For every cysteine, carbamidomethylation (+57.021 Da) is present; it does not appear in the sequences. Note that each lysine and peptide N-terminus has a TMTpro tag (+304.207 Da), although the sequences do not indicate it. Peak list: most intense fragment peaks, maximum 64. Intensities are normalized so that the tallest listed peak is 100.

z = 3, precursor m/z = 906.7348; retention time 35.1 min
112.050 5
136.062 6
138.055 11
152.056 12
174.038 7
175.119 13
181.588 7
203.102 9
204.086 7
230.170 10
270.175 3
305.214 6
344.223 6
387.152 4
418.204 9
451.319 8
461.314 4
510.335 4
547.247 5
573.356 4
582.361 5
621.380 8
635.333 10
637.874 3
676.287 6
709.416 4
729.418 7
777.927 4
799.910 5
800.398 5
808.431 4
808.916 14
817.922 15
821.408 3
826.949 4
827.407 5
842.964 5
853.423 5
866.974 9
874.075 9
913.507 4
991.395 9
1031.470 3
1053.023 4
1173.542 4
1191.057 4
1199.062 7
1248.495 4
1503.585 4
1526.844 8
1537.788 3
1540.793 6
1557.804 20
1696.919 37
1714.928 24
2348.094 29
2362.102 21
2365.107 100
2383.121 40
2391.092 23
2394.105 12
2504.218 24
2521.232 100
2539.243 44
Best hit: RKGS(+79.97)GS(+79.97)EQEGEEEEGGER [0.90]
Molecular formula: C90[13C]14H172N28[15N]4O48P2; Intensity explained: 9%; Cleavages seen: 7 of 17; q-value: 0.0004; Source protein: RNA polymerase-associated protein CTR9 homolog (Ctr9, Q62018); Residues: 938-955; Taxon: Mus musculus
Ions assigned: 175.119 y1 | 874.075 p-H3PO4(3+) | 991.395 y9 | 418.204 y4 | 676.287 y6 | 305.214 cleaved tag | 547.247 y5 | 1503.585 y14-H3PO4 | 510.335 b4-H3PO4(2+) | 1248.495 y11 | 461.314 b1

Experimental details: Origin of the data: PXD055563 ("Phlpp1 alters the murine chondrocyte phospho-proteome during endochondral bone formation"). Organism(s): Mus musculus. Digestion: trypsin. The mass spectrometer was Orbitrap Fusion Lumos.